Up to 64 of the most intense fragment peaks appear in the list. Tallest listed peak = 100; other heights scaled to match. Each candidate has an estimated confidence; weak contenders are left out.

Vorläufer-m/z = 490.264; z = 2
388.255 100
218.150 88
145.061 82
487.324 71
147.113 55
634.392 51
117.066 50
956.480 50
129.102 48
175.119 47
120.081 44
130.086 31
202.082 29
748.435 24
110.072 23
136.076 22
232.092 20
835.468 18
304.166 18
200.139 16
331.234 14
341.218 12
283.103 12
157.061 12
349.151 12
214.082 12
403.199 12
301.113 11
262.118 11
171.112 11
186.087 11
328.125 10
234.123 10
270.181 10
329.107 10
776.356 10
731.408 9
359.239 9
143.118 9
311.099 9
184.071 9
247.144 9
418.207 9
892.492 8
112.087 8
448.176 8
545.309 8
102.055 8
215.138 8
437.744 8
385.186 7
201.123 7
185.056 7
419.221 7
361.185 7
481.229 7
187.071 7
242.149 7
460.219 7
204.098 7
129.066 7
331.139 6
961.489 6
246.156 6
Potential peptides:
#1 SGSNFVGIAK, 0.99
Backbone bonds with an ion: 9 of 9; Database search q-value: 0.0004; Peptide ends: one end was not made by the enzyme; Order not shown by the fragments: none
Annotation:
117.066: a2
120.081: immonium F
129.102: y1-H2O
130.086: y1-NH3
143.118: int. GI-CO
145.061: b2
147.113: y1
171.112: int. GI
184.071: int. SN-H2O
200.139: y2-H2O
201.123: y2-NH3
202.082: int. SN
204.098: a3
214.082: b3-H2O
218.150: y2
232.092: b3
234.123: int. NF-CO
242.149: int. GIA
247.144: int. FV
262.118: int. NF
270.181: int. VGI
304.166: int. FVG
328.125: b4-H2O
329.107: b4-NH3
331.139: int. SNF-H2O
331.234: y3
341.218: int. VGIA
349.151: int. SNF
361.185: int. NFV
388.255: y4
418.207: int. NFVG
437.744: y9-H2O++
487.324: y5
634.392: y6
731.408: y7-NH3
748.435: y7
835.468: y8
892.492: y9

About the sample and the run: Organism of origin: Drosophila melanogaster. Protease: trypsin. Fragmentation was carried out by HCD, with Q Exactive as the instrument.